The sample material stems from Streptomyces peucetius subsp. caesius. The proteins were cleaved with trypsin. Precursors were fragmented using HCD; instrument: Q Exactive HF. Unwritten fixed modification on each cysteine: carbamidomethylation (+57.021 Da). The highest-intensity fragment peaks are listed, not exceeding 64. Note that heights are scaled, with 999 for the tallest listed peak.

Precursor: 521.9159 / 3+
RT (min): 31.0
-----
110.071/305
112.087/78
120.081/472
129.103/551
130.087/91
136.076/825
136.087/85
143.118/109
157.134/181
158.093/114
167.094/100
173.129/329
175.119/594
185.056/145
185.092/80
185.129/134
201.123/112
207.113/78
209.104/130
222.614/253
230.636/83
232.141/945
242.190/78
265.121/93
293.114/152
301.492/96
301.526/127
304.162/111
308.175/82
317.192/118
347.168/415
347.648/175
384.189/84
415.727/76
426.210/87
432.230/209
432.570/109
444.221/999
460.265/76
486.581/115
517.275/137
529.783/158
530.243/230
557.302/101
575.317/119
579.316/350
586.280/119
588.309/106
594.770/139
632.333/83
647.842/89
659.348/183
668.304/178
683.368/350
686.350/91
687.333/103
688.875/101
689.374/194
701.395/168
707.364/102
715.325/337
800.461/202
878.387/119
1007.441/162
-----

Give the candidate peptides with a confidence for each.
1) KVGDDAEYELPN[Deamidated]GR, high, 99%

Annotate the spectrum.
  112.087 Imm-R-NH3
  136.076 Imm-Y
  158.093 y1-NH3
  175.119 y1
  222.614 y4²⁺
  232.141 y2
  347.168 y3
  426.210 y4-H2O
  444.221 y4
  557.302 y5
  586.280 b6
  686.350 y6
  687.333 a7
  715.325 b7
  878.387 b8
  1007.441 b9

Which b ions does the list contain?
b6, b7, b8 and b9.

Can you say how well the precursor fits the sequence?
The error is +2.9 ppm relative to the theoretical m/z of 521.9144.

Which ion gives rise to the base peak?
m/z 444.221 is identified as y4, representing the last 4 residues (PNGR), charge 1+.

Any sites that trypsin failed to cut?
1; cleavage was missed after K1.